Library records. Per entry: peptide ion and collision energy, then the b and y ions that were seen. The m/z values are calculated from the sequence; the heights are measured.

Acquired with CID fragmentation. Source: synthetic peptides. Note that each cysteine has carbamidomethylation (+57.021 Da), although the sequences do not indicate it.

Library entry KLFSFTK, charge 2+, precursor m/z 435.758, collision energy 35
[147.113,4%] (y1)
[242.186,5%] (b2)
[248.160,4%] (y2)
[371.710,2%] (y6²⁺)
[389.255,2%] (b3)
[395.229,3%] (y3)
[482.261,10%] (y4)
[623.355,3%] (b5)
[629.329,86%] (y5)
[724.403,12%] (b6)
[742.413,100%] (y6)

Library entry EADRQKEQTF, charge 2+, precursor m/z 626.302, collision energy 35
[267.134,18%] (y2)
[395.193,15%] (y3)
[429.209,9%] (b7²⁺)
[468.749,65%] (y7²⁺)
[472.215,9%] (b4)
[493.239,24%] (b8²⁺)
[524.235,6%] (y4)
[526.262,100%] (y8²⁺)
[543.762,47%] (b9²⁺)
[561.781,41%] (y9²⁺)
[600.274,32%] (b5)
[652.330,9%] (y5)
[728.369,53%] (b6)
[780.389,3%] (y6)
[857.411,32%] (b7)
[936.490,3%] (y7)
[985.470,15%] (b8)
[1051.517,3%] (y8)

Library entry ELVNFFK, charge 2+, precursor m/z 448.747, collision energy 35
[147.113,12%] (y1)
[243.134,5%] (b2)
[294.181,47%] (y2)
[327.684,23%] (y5²⁺)
[342.202,1%] (b3)
[441.250,55%] (y3)
[555.293,100%] (y4)
[654.361,26%] (y5)

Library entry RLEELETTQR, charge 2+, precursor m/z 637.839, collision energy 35
[270.192,17%] (b2)
[303.178,17%] (y2)
[399.235,25%] (b3)
[404.225,8%] (y3)
[436.230,17%] (b7²⁺)
[486.753,17%] (b8²⁺)
[503.246,17%] (y8²⁺)
[505.273,100%] (y4)
[528.278,50%] (b4)
[550.783,17%] (b9²⁺)
[559.788,17%] (y9²⁺)
[641.362,8%] (b5)
[747.400,42%] (y6)
[770.404,100%] (b6)
[871.452,33%] (b7)
[876.442,50%] (y7)
[972.500,25%] (b8)
[1005.485,25%] (y8)
[1100.558,50%] (b9)
[1118.569,42%] (y9)

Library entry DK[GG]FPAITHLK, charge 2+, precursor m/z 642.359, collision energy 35
[260.197,2%] (y2)
[358.172,16%] (b2)
[390.242,5%] (y7²⁺)
[397.256,4%] (y3)
[463.777,1%] (y8²⁺)
[498.303,20%] (y4)
[505.241,55%] (b3)
[512.764,3%] (b8²⁺)
[569.306,4%] (b9²⁺)
[584.846,38%] (y9²⁺)
[602.293,4%] (b4)
[611.388,8%] (y5)
[673.330,3%] (b5)
[682.425,3%] (y6)
[779.477,100%] (y7)
[786.414,14%] (b6)
[887.462,2%] (b7)
[926.546,58%] (y8)
[1024.521,3%] (b8)
[1137.605,4%] (b9)

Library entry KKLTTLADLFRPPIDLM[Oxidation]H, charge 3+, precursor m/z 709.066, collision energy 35
[257.197,5%] (b2)
[303.112,4%] (y2)
[370.281,5%] (b3)
[416.196,14%] (y3)
[471.329,4%] (b4)
[497.761,4%] (y8²⁺)
[531.223,7%] (y4)
[566.342,5%] (b10²⁺)
[571.295,5%] (y9²⁺)
[572.377,12%] (b5)
[627.837,42%] (y10²⁺)
[644.307,18%] (y5)
[685.461,18%] (b6)
[692.919,16%] (b12²⁺)
[720.869,5%] (y12²⁺)
[741.360,4%] (y6)
[756.498,4%] (b7)
[777.411,11%] (y13²⁺)
[797.988,11%] (b14²⁺)
[827.935,16%] (y14²⁺)
[838.413,33%] (y7)
[855.501,70%] (b15²⁺)
[871.525,23%] (b8)
[878.459,37%] (y15²⁺)
[912.043,33%] (b16²⁺)
[935.001,84%] (y16²⁺)
[984.609,9%] (b9)
[985.561,100%] (b17²⁺)
[994.514,5%] (y8)
[999.048,61%] (y17²⁺)
[1141.582,5%] (y9)
[1254.666,2%] (y10)
[1287.778,4%] (b11)

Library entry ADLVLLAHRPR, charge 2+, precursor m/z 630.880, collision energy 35
[272.172,8%] (y2)
[300.155,4%] (b3)
[375.230,2%] (y6²⁺)
[399.224,3%] (b4)
[428.273,2%] (y3)
[431.772,4%] (y7²⁺)
[481.306,3%] (y8²⁺)
[495.298,1%] (b9²⁺)
[512.308,4%] (b5)
[537.848,100%] (y9²⁺)
[543.825,3%] (b10²⁺)
[565.332,7%] (y4)
[595.362,2%] (y10²⁺)
[636.369,2%] (y5)
[696.429,2%] (b7)
[749.453,4%] (y6)
[833.488,2%] (b8)
[862.537,4%] (y7)
[989.589,8%] (b9)
[1086.642,1%] (b10)

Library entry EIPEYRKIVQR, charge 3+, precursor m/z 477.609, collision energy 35
[243.134,4%] (b2)
[258.169,1%] (y4²⁺)
[402.246,3%] (y3)
[481.798,6%] (y7²⁺)
[515.330,2%] (y4)
[546.320,3%] (y8²⁺)
[594.846,100%] (y9²⁺)

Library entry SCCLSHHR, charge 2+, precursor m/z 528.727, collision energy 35
[175.119,42%] (y1)
[248.070,21%] (b2)
[268.638,8%] (y4²⁺)
[312.178,75%] (y2)
[405.195,38%] (y6²⁺)
[408.101,29%] (b3)
[441.671,8%] (b7²⁺)
[449.237,50%] (y3)
[485.211,54%] (y7²⁺)
[521.185,17%] (b4)
[536.269,79%] (y4)
[608.217,12%] (b5)
[649.353,54%] (y5)
[745.276,29%] (b6)
[809.384,79%] (y6)
[882.335,100%] (b7)

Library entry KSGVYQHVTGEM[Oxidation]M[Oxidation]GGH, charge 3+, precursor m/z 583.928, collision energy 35
[270.120,1%] (y3)
[372.224,1%] (b4)
[375.631,1%] (y7²⁺)
[400.706,25%] (b7²⁺)
[417.155,2%] (y4)
[426.155,4%] (y8²⁺)
[450.240,41%] (b8²⁺)
[475.689,7%] (y9²⁺)
[500.764,19%] (b9²⁺)
[529.275,2%] (b10²⁺)
[535.287,6%] (b5)
[544.218,4%] (y10²⁺)
[564.190,9%] (y5)
[593.796,2%] (b11²⁺)
[608.248,2%] (y11²⁺)
[663.346,8%] (b6)
[667.314,3%] (b12²⁺)
[689.779,8%] (y12²⁺)
[693.233,3%] (y6)
[739.314,1%] (y13²⁺)
[740.832,4%] (b13²⁺)
[750.255,19%] (y7)
[767.824,20%] (y14²⁺)
[769.342,5%] (b14²⁺)
[797.853,21%] (b15²⁺)
[800.405,19%] (b7)
[811.340,100%] (y15²⁺)
[851.302,54%] (y8)
[899.473,2%] (b8)
[950.371,8%] (y9)
[1087.430,2%] (y10)

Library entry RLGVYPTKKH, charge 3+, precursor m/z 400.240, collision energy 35
[156.077,49%] (y1)
[257.161,3%] (y4²⁺)
[284.172,3%] (y2)
[305.687,54%] (y5²⁺)
[327.214,11%] (b3)
[343.703,2%] (b6²⁺)
[387.219,10%] (y6²⁺)
[394.227,100%] (b7²⁺)
[412.267,4%] (y3)
[426.282,83%] (b4)
[458.274,2%] (b8²⁺)
[513.314,38%] (y4)
[521.806,79%] (y9²⁺)
[589.346,51%] (b5)
[610.367,42%] (y5)
[787.446,5%] (b7)
[915.541,11%] (b8)

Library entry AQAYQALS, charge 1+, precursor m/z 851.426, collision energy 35
[418.230,3%] (y4)
[434.203,6%] (b4)
[562.262,8%] (b5)
[581.293,3%] (y5)
[633.299,22%] (b6)
[652.330,3%] (y6)
[746.383,100%] (b7)

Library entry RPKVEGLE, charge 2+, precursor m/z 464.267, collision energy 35
[148.060,33%] (y1)
[241.166,5%] (b4²⁺)
[254.161,100%] (b2)
[261.145,16%] (y2)
[305.687,7%] (b5²⁺)
[318.166,12%] (y3)
[334.198,5%] (b6²⁺)
[337.690,1%] (y6²⁺)
[382.256,45%] (b3)
[390.740,69%] (b7²⁺)
[447.209,21%] (y4)
[481.325,51%] (b4)
[546.277,4%] (y5)
[610.367,71%] (b5)
[667.389,27%] (b6)
[674.372,25%] (y6)
[771.425,11%] (y7)
[780.473,59%] (b7)

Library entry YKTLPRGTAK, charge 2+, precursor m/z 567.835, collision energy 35
[218.150,7%] (y2)
[292.166,36%] (b2)
[376.219,3%] (y4)
[393.213,4%] (b3)
[422.256,6%] (y8²⁺)
[459.264,7%] (b8²⁺)
[486.303,27%] (y9²⁺)
[494.782,33%] (b9²⁺)
[506.297,13%] (b4)
[532.320,13%] (y5)
[629.373,60%] (y6)
[742.457,31%] (y7)
[759.451,3%] (b6)
[843.505,100%] (y8)
[917.520,12%] (b8)
[988.557,27%] (b9)